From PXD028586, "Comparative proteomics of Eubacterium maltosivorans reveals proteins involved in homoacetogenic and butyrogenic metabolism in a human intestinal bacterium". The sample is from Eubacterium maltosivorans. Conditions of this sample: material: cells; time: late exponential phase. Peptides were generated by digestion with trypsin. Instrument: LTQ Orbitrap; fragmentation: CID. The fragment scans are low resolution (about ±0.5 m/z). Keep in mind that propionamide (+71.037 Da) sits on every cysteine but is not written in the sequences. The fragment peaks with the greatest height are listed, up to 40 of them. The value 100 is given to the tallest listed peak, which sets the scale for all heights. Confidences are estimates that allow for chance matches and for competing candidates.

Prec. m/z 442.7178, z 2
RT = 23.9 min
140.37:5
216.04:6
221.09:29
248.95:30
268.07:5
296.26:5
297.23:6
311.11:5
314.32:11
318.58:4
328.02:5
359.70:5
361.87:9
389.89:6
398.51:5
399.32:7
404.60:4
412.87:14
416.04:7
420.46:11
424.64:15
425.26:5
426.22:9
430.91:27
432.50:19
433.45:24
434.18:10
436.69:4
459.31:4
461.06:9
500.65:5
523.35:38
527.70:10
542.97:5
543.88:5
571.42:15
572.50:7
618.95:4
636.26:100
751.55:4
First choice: TFLNM[+15.9949]SR - 0.80
Neutral mass: 883.421 Da
Peak identities:
636.26	y5
523.35	y4
248.95	b2
221.09	a2
433.45	prec-18^2+
361.87	b3
318.58	y5^2+